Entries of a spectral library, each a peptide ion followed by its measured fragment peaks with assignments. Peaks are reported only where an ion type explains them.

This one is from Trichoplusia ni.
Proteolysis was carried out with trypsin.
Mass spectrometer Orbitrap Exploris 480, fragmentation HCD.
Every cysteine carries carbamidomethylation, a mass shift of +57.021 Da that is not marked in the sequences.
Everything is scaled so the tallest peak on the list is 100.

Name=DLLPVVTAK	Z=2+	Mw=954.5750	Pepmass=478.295
Peak|ProductMz|Intensity|assignment
1|129.1035|4|y1-H2O
2|147.1143|7|y1
3|169.1352|10|int. PV-CO
4|197.1292|13|int. PV
5|201.1245|100|a2
6|218.1512|3|y2
7|229.1197|71|b2
8|272.1629|3|int. VTA
9|296.1992|10|int. PVV
10|307.6992|28|y6²⁺
11|319.1992|17|y3
12|397.2480|7|int. PVVT
13|418.2699|17|y4
14|468.2840|5|int. PVVTA
15|517.3375|7|y5
16|614.3909|82|y6
17|727.4791|14|y7
$$$$
Estimated confidence: 0.99

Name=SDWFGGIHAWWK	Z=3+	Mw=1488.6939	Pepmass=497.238
Peak|ProductMz|Intensity|assignment
1|120.0816|18|imm. F
2|129.1031|9|y1-H2O
3|130.0872|13|y1-NH3
4|147.1138|13|y1
5|159.0928|100|imm. W
6|175.0726|21|a2
7|177.1033|3|int. FG-CO
8|203.0674|15|b2
9|205.0984|2|int. FG
10|209.1044|4|int. HA
11|262.1200|4|int. FGG
12|274.1200|9|int. DW-CO
13|302.1153|4|int. DW
14|316.1672|2|y2-NH3
15|333.1940|11|y2
16|364.1892|11|y5²⁺
17|371.1368|2|b3-H2O
18|389.1482|2|b3
19|395.1854|4|int. HAW
20|449.2426|4|y7²⁺
21|477.7538|13|y8²⁺
22|519.2740|7|y3
23|551.2883|13|y9²⁺
24|590.3121|12|y4
25|635.8162|2|y10-NH3²⁺
26|636.3148|3|y10-NH3²⁺ 13C
27|727.3729|12|y5
28|897.4768|3|y7
29|954.5004|16|y8
30|1101.5706|7|y9
$$$$
Estimated confidence: 0.99